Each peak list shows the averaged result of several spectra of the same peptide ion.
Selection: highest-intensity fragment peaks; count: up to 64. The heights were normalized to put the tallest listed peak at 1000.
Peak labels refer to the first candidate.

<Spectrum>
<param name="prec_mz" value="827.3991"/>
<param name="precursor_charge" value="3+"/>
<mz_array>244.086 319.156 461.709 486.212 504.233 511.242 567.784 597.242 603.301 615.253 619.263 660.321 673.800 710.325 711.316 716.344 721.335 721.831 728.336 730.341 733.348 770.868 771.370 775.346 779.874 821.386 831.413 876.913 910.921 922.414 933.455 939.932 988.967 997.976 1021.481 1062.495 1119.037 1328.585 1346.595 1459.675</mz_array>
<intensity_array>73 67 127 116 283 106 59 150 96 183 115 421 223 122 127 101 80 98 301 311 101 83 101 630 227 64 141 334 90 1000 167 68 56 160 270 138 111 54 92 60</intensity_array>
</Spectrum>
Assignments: 319.16 = y3 +GDK, 504.23 = y5 +GQ, 603.30 = y6 +V, 660.32 = y7 +G, 775.35 = y8 +D, 922.41 = y9 +F, 461.71 = y9 2+, 1021.48 = y10 +V, 511.24 = y10 2+, 567.78 = y11 2+ +I, 770.87 = y14 2+ +KYD, 876.91 = y16 2+ +PD, 933.46 = y17 2+ +L, 997.98 = y18 2+ +E, 1062.50 = y19 2+ +E, 1119.04 = y20 2+ +L, 244.09 = b2 +EN, 486.21 = b4 +LE, 615.25 = b5 +E, 728.34 = b6 +L, 1346.60 = b11, 673.80 = b11 2+, 1459.68 = b12 +I, 730.34 = b12 2+, 779.87 = b13 2+ +V, 910.92 = b15 2+ +FD, 988.97 = b17 2+ +GV, 597.24 = b5-H2O, 710.33 = b6-H2O, 711.32 = b6-NH3, 1328.59 = b11-H2O, 721.34 = b12-H2O 2+, 721.83 = b12-NH3 2+, 821.39 = precursor-H2O 3+, 619.26 = int PDKYD, 771.37 = y14 2+ isotope
Best hit: ENLEELPDKYDIVFDGVGQGDK, 0.99
Mods: none | Share of listed intensity explained: 94% | Bond coverage: 14 of 21 | Order not shown by the fragments: E1-N2, P7-D8, K9-D11, G18-Q19, G20-K22

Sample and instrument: The sample comes from Zea mays. Fragmentation type: CID.